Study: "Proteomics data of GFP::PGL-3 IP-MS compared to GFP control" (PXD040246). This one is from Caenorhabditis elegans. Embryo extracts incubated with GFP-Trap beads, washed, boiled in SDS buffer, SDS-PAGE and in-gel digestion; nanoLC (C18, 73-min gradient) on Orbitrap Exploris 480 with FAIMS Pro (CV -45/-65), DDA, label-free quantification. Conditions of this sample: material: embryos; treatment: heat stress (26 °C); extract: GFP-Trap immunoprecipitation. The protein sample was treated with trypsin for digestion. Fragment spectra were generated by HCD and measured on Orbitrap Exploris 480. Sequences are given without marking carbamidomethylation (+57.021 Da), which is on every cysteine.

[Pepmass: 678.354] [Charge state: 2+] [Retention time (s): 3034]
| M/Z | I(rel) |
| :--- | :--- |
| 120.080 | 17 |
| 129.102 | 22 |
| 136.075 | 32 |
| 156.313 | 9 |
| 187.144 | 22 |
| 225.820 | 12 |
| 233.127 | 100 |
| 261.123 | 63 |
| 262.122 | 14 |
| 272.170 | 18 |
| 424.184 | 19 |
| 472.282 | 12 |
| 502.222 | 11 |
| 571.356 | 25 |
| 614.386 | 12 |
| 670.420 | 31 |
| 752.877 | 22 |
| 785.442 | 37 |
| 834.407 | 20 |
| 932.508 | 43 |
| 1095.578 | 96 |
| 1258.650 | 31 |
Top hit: PYYFDVVTVPR, 0.99
Formula: C66H94N14O17; Backbone bonds with an ion: 8 of 10; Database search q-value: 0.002; Order not shown by the fragments: T8-V9, P10-R11
Annotation:
  120.08 imm(F)
  136.08 imm(Y)
  233.13 a2
  261.12 b2
  272.17 y2
  424.18 b3
  472.28 y4
  571.36 y5
  670.42 y6
  785.44 y7
  932.51 y8
  1095.58 y9
  1258.65 y10